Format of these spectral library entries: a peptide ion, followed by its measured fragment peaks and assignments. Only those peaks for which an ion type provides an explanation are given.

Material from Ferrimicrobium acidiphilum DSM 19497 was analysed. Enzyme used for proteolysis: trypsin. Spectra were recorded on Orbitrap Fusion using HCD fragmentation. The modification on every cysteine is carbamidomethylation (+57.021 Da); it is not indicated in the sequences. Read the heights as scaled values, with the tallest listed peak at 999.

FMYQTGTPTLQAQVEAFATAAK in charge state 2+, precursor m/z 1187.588
[
m/z:251.121, i:76, annotation:a2+
m/z:279.117, i:156, annotation:b2+
m/z:287.133, i:59, annotation:internal QTG
m/z:289.188, i:86, annotation:y3+
m/z:292.130, i:105, annotation:internal YQ
m/z:390.236, i:78, annotation:y4+
m/z:608.347, i:73, annotation:y6+
m/z:671.293, i:78, annotation:b5+
m/z:679.381, i:84, annotation:y7+
m/z:808.418, i:196, annotation:y8+
m/z:811.345, i:145, annotation:b7-H2O+
m/z:907.487, i:102, annotation:y9+
m/z:1035.543, i:87, annotation:y10+
m/z:1106.581, i:212, annotation:y11+
m/z:1234.646, i:239, annotation:y12+
m/z:1321.623, i:111, annotation:b12-H2O+
m/z:1347.737, i:97, annotation:y13+
m/z:1545.829, i:999, annotation:y15+
m/z:1703.895, i:196, annotation:y17+
m/z:1704.890, i:229, annotation:y17+ 13C
m/z:1804.936, i:142, annotation:y18+
]
Match probability: 0.99

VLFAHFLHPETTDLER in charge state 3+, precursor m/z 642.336
[
m/z:175.118, i:57, annotation:y1+
m/z:185.164, i:333, annotation:a2+
m/z:199.107, i:19, annotation:internal PE-CO
m/z:213.159, i:258, annotation:b2+
m/z:227.103, i:35, annotation:internal PE
m/z:285.136, i:26, annotation:internal HF
m/z:356.171, i:78, annotation:internal FAH
m/z:360.226, i:63, annotation:b3+
m/z:417.244, i:81, annotation:y3+
m/z:471.731, i:45, annotation:y8-H2O++
m/z:480.734, i:493, annotation:y8++
m/z:483.273, i:32, annotation:b8++
m/z:503.240, i:55, annotation:internal FAHF
m/z:522.594, i:79, annotation:y13+++
m/z:532.266, i:24, annotation:y4+
m/z:535.281, i:49, annotation:internal HFLH
m/z:549.264, i:59, annotation:y9++
m/z:568.325, i:36, annotation:b5+
m/z:571.618, i:349, annotation:y14+++
m/z:571.952, i:415, annotation:y14+++ 13C
m/z:609.313, i:253, annotation:y15+++
m/z:609.647, i:341, annotation:y15+++ 13C
m/z:633.324, i:32, annotation:y5+
m/z:679.341, i:158, annotation:y11++
m/z:715.395, i:43, annotation:b6+
m/z:734.368, i:182, annotation:y6+
m/z:747.871, i:321, annotation:y12++
m/z:748.372, i:341, annotation:y12++ 13C
m/z:783.389, i:312, annotation:y13++
m/z:783.891, i:355, annotation:y13++ 13C
m/z:828.474, i:87, annotation:b7+
m/z:848.415, i:25, annotation:y14-NH3++
m/z:848.910, i:30, annotation:y14-NH3++ 13C
m/z:856.924, i:780, annotation:y14++
m/z:857.426, i:999, annotation:y14++ 13C
m/z:863.413, i:97, annotation:y7+
m/z:913.467, i:92, annotation:y15++
m/z:913.968, i:136, annotation:y15++ 13C
m/z:937.538, i:56, annotation:a8+
m/z:960.464, i:569, annotation:y8+
m/z:965.539, i:135, annotation:b8+
m/z:1097.524, i:210, annotation:y9+
m/z:1210.611, i:113, annotation:y10+
m/z:1357.671, i:31, annotation:y11+
]
Match probability: 0.99

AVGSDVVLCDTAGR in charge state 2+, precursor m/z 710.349
[
m/z:143.117, i:293, annotation:a2+
m/z:171.112, i:182, annotation:b2+
m/z:175.118, i:20, annotation:y1+
m/z:228.133, i:63, annotation:b3+
m/z:232.139, i:35, annotation:y2+
m/z:242.077, i:31, annotation:internal GSD-H2O
m/z:260.086, i:52, annotation:internal GSD
m/z:302.134, i:20, annotation:internal SDV
m/z:303.176, i:37, annotation:y3+
m/z:315.166, i:40, annotation:b4+
m/z:359.156, i:121, annotation:internal VGSD
m/z:402.198, i:18, annotation:a5+
m/z:404.225, i:140, annotation:y4+
m/z:412.182, i:74, annotation:b5-H2O+
m/z:430.193, i:110, annotation:b5+
m/z:501.266, i:57, annotation:a6+
m/z:511.251, i:94, annotation:b6-H2O+
m/z:519.251, i:107, annotation:y5+
m/z:529.261, i:153, annotation:b6+
m/z:600.337, i:26, annotation:a7+
m/z:628.329, i:51, annotation:b7+
m/z:679.283, i:484, annotation:y6+
m/z:741.410, i:20, annotation:b8+
m/z:792.367, i:999, annotation:y7+
m/z:891.435, i:998, annotation:y8+
m/z:990.504, i:329, annotation:y9+
m/z:1105.531, i:301, annotation:y10+
m/z:1192.562, i:127, annotation:y11+
m/z:1231.567, i:44, annotation:y12-H2O+
m/z:1249.583, i:788, annotation:y12+
]
Match probability: 0.99